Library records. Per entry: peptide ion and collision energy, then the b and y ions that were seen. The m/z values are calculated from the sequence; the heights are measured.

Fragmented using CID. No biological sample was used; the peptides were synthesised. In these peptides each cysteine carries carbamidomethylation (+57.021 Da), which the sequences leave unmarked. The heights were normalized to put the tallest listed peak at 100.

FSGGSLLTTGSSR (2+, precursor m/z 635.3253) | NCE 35
235.108 : 5 b2 | 262.151 : 4 y2 | 349.183 : 10 y3 | 406.204 : 27 y4 | 417.738 : 7 y8²⁺
436.183 : 5 b5 | 507.252 : 37 y5 | 518.275 : 8 y11²⁺ | 549.267 : 15 b6 | 561.791 : 7 y12²⁺
608.300 : 100 y6 | 662.351 : 18 b7 | 721.384 : 66 y7 | 763.398 : 8 b8 | 834.468 : 25 y8
864.446 : 5 b9 | 921.500 : 13 y9 | 978.521 : 6 y10 | 1008.500 : 2 b11 | 1035.543 : 23 y11
1122.575 : 3 y12

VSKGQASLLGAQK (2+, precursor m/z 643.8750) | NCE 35
275.171 : 3 y2 | 315.203 : 4 b3 | 346.208 : 3 y3 | 372.224 : 4 b4 | 386.222 : 1 b8²⁺
403.230 : 24 y4 | 442.764 : 1 b9²⁺ | 500.283 : 9 b5 | 516.314 : 15 y5 | 550.825 : 100 y11²⁺
570.822 : 2 b12²⁺ | 571.320 : 14 b6 | 594.341 : 50 y12²⁺ | 629.398 : 10 y6 | 658.352 : 2 b7
716.430 : 28 y7 | 771.436 : 8 b8 | 787.467 : 34 y8 | 884.520 : 16 b9 | 915.526 : 13 y9
941.541 : 3 b10 | 972.547 : 84 y10 | 1012.579 : 8 b11 | 1100.642 : 4 y11 | 1140.637 : 8 b12

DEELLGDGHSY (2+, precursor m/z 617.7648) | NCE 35
182.081 : 2 y1 | 245.077 : 12 b2 | 269.113 : 2 y2 | 374.119 : 21 b3 | 374.667 : 2 y7²⁺
406.172 : 2 y3 | 463.194 : 12 y4 | 487.203 : 38 b4 | 495.730 : 2 y9²⁺ | 527.228 : 11 b10²⁺
560.251 : 1 y10²⁺ | 578.221 : 13 y5 | 600.288 : 74 b5 | 635.242 : 100 y6 | 657.309 : 7 b6
748.326 : 43 y7 | 772.336 : 7 b7 | 829.357 : 1 b8 | 861.410 : 16 y8 | 966.416 : 4 b9
990.453 : 9 y9 | 1053.448 : 3 b10

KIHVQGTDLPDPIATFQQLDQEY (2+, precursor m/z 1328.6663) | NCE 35
478.314 : 4 b4 | 606.372 : 3 b5 | 663.394 : 1 b6 | 667.293 : 1 y5 | 707.888 : 1 b13²⁺
743.407 : 2 b14²⁺ | 764.441 : 3 b7 | 795.352 : 4 y6 | 867.465 : 1 b16²⁺ | 879.468 : 28 b8
923.411 : 5 y7 | 931.494 : 2 b17²⁺ | 992.552 : 38 b9 | 995.523 : 8 b18²⁺ | 1052.065 : 20 b19²⁺
1070.479 : 4 y8 | 1089.605 : 2 b10 | 1109.579 : 29 b20²⁺ | 1171.527 : 5 y9 | 1173.608 : 19 b21²⁺
1204.632 : 100 b11 | 1208.077 : 3 y21²⁺ | 1238.129 : 41 b22²⁺ | 1242.564 : 7 y10 | 1264.619 : 3 y22²⁺
1301.685 : 3 b12 | 1414.769 : 29 b13 | 1452.701 : 44 y12 | 1485.806 : 20 b14 | 1586.854 : 7 b15
1664.780 : 22 y14 | 1733.922 : 8 b16 | 1777.864 : 16 y15 | 1861.981 : 8 b17 | 1892.891 : 1 y16
1990.039 : 3 b18

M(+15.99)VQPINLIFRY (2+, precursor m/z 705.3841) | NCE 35
247.111 : 12 b2 | 338.182 : 10 y2 | 375.170 : 38 b3 | 485.251 : 26 y3 | 518.303 : 2 y8²⁺
582.332 : 10 y9²⁺ | 585.307 : 7 b5 | 598.335 : 16 y4 | 614.847 : 30 b10²⁺ | 711.419 : 5 y5
812.433 : 7 b7 | 825.462 : 15 y6 | 925.518 : 11 b8 | 938.546 : 2 y7 | 1035.599 : 100 y8
1072.586 : 5 b9 | 1163.657 : 25 y9